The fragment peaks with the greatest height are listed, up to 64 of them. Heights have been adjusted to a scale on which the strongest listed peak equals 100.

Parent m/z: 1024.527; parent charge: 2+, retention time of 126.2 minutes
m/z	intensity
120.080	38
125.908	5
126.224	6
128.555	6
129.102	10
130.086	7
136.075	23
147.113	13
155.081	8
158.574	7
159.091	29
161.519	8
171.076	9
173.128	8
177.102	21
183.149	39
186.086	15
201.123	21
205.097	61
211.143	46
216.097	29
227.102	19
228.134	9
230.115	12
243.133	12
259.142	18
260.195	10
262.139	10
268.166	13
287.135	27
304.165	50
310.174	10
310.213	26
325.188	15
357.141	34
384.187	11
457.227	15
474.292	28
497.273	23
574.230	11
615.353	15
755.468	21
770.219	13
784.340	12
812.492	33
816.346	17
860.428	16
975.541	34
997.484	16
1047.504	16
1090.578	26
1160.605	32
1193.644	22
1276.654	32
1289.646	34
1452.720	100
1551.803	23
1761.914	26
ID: [Carbamidomethyl]-TGAPLVYELTDDLEVIDK - 60%
Measured neutral mass: 2047.039 Da
Identified fragments:
120.080	38	?
125.908	5	?
126.224	6	?
128.555	6	?
129.102	10	y1-H2O
130.086	7	y1-NH3
136.075	23	imm(Y)
147.113	13	y1
155.081	8	?
158.574	7	?
159.091	29	?
161.519	8	?
171.076	9	?
173.128	8	?
177.102	21	?
183.149	39	?
186.086	15	?
201.123	21	?
205.097	61	?
211.143	46	?
216.097	29	b2
227.102	19	?
228.134	9	?
230.115	12	?
243.133	12	?
259.142	18	a3
260.195	10	?
262.139	10	y2
268.166	13	?
287.135	27	b3
304.165	50	?
310.174	10	?
310.213	26	int. PLV
325.188	15	?
357.141	34	?
384.187	11	b4
457.227	15	int. DLEV
474.292	28	y4
497.273	23	b5
574.230	11	?
615.353	15	?
755.468	21	?
770.219	13	?
784.340	12	?
812.492	33	?
816.346	17	?
860.428	16	?
975.541	34	?
997.484	16	?
1047.504	16	?
1090.578	26	?
1160.605	32	y10
1193.644	22	?
1276.654	32	?
1289.646	34	y11
1452.720	100	y12
1551.803	23	?
1761.914	26	y15

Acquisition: Species of origin: Staphylococcus aureus. Proteins were proteolysed with trypsin. The mass spectrometer was Orbitrap Fusion Lumos.